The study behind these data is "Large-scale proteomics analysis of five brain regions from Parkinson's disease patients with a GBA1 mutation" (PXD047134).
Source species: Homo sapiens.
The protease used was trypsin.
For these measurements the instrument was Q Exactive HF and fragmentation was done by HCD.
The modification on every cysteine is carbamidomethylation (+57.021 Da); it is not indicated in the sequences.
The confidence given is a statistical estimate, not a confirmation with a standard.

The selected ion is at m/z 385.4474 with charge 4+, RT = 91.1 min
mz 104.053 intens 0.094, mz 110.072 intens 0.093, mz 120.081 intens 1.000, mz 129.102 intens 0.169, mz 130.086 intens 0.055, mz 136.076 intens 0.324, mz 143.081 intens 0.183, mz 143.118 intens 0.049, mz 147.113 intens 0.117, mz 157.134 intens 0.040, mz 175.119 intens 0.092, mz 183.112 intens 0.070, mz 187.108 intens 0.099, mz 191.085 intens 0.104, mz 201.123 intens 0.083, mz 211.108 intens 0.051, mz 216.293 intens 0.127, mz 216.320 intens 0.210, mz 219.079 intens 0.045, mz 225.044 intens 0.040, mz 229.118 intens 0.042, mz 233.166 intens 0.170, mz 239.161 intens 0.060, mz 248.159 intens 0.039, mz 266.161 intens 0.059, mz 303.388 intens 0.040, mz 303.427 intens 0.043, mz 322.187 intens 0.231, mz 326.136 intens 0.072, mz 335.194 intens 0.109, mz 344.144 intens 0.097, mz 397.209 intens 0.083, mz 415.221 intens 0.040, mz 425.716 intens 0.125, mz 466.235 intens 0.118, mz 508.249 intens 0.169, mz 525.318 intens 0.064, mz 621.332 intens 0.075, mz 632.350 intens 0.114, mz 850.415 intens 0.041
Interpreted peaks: 147.11: y1 | 632.35: y5 | 850.42: y7 | 425.72: y7++ | 229.12: b2 | 344.14: b3 | 129.10: y1-H2O | 130.09: y1-NH3 | 211.11: b2-H2O | 326.14: b3-H2O | 201.12: a2 | 187.11: int(VS) | 191.09: int(SM-CO) | 219.08: int(SM) | 266.16: int(HK) | 104.05: imm. M | 110.07: imm. H | 120.08: imm. F | 136.08: imm. Y
Peptide: EVDVFVSMGYHKK
Confidence: 0.90
Modified residues: none
Formula: C70H107N17O20S
Theoretical neutral mass: 1537.7599 Da
Precursor mass error: +0.4 ppm
Share of listed intensity explained: 58%
Bonds covered: 5 of 12
Measured neutral mass: 1537.760 Da
Stretches of unproven order: E1-V2, V4-V6, S7-M8, G9-K12